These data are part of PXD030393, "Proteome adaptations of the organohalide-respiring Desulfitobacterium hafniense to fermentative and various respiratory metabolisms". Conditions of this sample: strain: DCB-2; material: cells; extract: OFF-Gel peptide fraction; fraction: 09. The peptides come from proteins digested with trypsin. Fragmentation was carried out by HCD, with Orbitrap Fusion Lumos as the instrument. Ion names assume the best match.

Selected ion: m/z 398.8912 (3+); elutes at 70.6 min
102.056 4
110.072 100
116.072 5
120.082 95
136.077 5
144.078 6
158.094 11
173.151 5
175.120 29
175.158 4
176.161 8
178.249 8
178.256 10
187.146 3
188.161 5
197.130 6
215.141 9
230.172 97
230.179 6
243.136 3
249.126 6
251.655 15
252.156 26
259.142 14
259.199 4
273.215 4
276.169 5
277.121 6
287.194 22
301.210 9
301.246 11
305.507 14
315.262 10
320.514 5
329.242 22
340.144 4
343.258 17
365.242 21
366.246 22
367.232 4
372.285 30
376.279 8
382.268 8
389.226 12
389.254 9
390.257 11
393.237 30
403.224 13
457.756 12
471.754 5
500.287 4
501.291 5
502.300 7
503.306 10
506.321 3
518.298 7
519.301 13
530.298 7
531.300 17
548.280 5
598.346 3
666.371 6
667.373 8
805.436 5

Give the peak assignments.
102.056 = Imm-E | 110.072 = Imm-H | 120.082 = Imm-F | 136.077 = Imm-Y | 158.094 = y1-NH3 | 175.120 = y1 | 230.172 = whole tag | 259.142 = y2-NH3 | 276.169 = y2 | 365.242 = a1 | 389.254 = y3 | 393.237 = b1 | 500.287 = y4-H2O | 502.300 = a2 | 518.298 = y4 | 530.298 = b2

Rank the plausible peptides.
(+229.16)-YHFELTR, 99%

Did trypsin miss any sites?
No, none.

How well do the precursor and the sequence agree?
The calculated m/z is 398.8871, so the error is +10.2 ppm.

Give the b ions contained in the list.
b1 and b2.

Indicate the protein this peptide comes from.
DNA-directed RNA polymerase subunit omega (rpoZ, B8FSC1), residues 58 to 64.